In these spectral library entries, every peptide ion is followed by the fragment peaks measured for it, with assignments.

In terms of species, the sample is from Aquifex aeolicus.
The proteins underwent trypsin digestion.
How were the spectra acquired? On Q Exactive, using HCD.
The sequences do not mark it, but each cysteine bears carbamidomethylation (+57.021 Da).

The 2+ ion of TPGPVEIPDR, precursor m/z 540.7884
```
155.0814 | 36
157.1329 | 12
169.1329 | 14
171.1126 | 39 "a2"
173.1290 | 27
175.1189 | 50 "y1"
181.0606 | 13
197.1279 | 11
199.0707 | 9
199.1075 | 23 "b2"
199.1800 | 11
201.1233 | 19
217.0817 | 48
217.1003 | 7
227.1751 | 9
229.1171 | 9
235.1440 | 34
238.1181 | 10 "b3-H2O"
243.1345 | 8
245.0765 | 51
251.1031 | 12
254.1502 | 10 "int(GPV)"
256.1293 | 14 "b3"
263.1392 | 23
301.0596 | 9
326.1702 | 8 "int(PVE)"
328.1139 | 41
329.1932 | 9
346.1246 | 21
370.1739 | 8 "y3-NH3"
373.1851 | 13
383.1922 | 9 "int(GPVE)"
387.1991 | 39 "y3"
393.1920 | 18
399.1886 | 12
413.2261 | 45 "y7^2"
427.1834 | 8
435.2339 | 27
441.7373 | 10 "y8^2"
442.2803 | 23
448.7217 | 9
490.2644 | 67 "y9^2"
500.2821 | 31 "y4"
506.2757 | 23
508.2684 | 7
509.7707 | 12
571.3190 | 46
577.2798 | 7
629.3245 | 57 "y5"
635.3176 | 65
648.3064 | 8
670.3851 | 26
726.4529 | 8
728.3966 | 26 "y6"
734.3875 | 23
745.3606 | 32
765.3560 | 9
771.4344 | 27
783.3695 | 11
816.3983 | 22
825.4466 | 39 "y7"
835.4344 | 32
855.4224 | 11
882.4653 | 100 "y8"
```
Match probability: 99%